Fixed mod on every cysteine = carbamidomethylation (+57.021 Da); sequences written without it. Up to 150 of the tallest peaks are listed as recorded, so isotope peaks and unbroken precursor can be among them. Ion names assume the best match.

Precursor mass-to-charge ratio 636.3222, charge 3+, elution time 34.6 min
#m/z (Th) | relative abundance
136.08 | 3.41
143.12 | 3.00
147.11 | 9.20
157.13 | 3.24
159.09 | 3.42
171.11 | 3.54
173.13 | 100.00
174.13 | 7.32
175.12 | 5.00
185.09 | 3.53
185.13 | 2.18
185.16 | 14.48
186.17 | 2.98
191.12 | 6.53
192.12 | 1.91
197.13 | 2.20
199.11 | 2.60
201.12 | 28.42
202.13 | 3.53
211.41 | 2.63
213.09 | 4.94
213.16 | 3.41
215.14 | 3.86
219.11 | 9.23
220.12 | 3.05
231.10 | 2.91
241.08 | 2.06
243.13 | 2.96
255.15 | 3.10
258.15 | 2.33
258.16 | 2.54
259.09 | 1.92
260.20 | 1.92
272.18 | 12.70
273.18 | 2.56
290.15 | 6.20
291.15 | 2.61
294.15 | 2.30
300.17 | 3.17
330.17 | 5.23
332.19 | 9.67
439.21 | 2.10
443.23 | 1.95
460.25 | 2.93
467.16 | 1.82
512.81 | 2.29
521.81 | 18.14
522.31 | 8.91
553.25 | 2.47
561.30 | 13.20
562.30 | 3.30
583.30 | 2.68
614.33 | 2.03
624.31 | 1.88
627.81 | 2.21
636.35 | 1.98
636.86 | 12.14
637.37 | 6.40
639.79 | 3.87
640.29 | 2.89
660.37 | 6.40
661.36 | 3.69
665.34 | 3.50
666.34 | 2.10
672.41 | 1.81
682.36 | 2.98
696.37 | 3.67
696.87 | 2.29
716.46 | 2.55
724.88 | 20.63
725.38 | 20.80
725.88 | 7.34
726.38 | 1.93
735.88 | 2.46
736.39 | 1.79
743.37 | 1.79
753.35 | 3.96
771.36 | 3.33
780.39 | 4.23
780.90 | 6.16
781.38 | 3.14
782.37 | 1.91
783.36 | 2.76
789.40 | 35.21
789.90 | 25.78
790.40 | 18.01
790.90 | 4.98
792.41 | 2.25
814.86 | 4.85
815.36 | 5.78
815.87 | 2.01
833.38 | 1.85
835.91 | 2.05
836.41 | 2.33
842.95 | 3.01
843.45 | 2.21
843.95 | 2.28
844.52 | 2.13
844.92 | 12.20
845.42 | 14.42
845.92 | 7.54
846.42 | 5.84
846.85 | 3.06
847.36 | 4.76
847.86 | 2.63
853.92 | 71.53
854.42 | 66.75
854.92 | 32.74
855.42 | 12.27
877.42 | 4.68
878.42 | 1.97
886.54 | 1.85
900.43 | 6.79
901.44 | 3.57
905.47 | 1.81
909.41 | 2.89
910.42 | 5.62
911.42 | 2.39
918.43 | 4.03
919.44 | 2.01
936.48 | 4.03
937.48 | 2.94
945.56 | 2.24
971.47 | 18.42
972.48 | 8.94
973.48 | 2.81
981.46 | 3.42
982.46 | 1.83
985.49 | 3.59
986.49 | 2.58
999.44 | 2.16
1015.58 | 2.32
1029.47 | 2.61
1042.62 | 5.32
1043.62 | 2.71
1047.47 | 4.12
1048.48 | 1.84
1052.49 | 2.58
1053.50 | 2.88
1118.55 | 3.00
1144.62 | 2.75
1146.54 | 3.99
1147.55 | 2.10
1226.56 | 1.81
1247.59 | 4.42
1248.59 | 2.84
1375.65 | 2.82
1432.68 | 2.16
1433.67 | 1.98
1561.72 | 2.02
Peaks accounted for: y1+ +K (147.11) | y3+ +GQ (332.19) | y4+ +Q (460.25) | y5+ +T (561.30) | y6+ +V (660.37) | y8+ +FE (936.48) | y12++ (696.37) | y13++ +G (724.88) | y15++ +EE (853.92) | b2+ +SL (201.12) | b3+ +E (330.17) | b7+ (743.37) | b9+ +VE (971.47) | b10+ +F (1118.55) | b11+ +E (1247.59) | y2-NH3+ (258.15) | y4-NH3+ (443.23) | y14-H2O++ (780.39) | y15-H2O++ (844.92) | y15-NH3++ (845.42) | a2+ (173.13) | int LE-CO (215.14) | int EE-CO (231.10) | int EE-H2O (241.08) | int LE (243.13) | int EE (259.09) | a2+ 13C (174.13) | b2+ 13C (202.13) | y5+ 13C (562.30) | y12++ 13C (696.87) | y13++ 13C (725.38) | y13++ 13C2 (725.88) | y13++ 13C3 (726.38) | y15-NH3++ 13C (845.92) | y15-NH3++ 13C2 (846.42) | y15++ 13C (854.42) | y15++ 13C2 (854.92) | y15++ 13C3 (855.42) | y8+ 13C (937.48) | b9+ 13C (972.48) | b9+ 13C2 (973.48) | b11+ 13C (1248.59)
Proposed peptide: SLEEGARVEFEVTQGQK
Confidence: 99%
Also possible: n/a
Modifications: none; Elemental formula: C81H131N23O30; Calculated mass: 1905.9432 Da; Mass error: +0.8 ppm; Backbone bonds with an ion: 12 of 16; Organism: Cupriavidus necator; Order not fixed by the main ion series: S1-L2, A6-R7, V8-E9, G15-Q16
Looks chimeric with: AFAAGADIGMM[Oxidation]AK/2 at m/z 635.30, with b2+ (219.11) | b3+ (290.15) | y5+ (553.25) | y6+ (666.34) | y9+ (909.41)

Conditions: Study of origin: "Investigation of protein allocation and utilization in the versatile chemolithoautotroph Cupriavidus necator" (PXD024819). Sample origin: Cupriavidus necator H16. Sample details: strain: H16 (DSM 428); genome: GCA_000009285.2; material: whole cells; setting: chemostat steady state; medium: minimal medium, ammonium limitation (fructose carbon source); dilution rate: 0.20 per hour. The peptides result from digestion with trypsin. MS instrument: Q Exactive HF | fragmentation: HCD.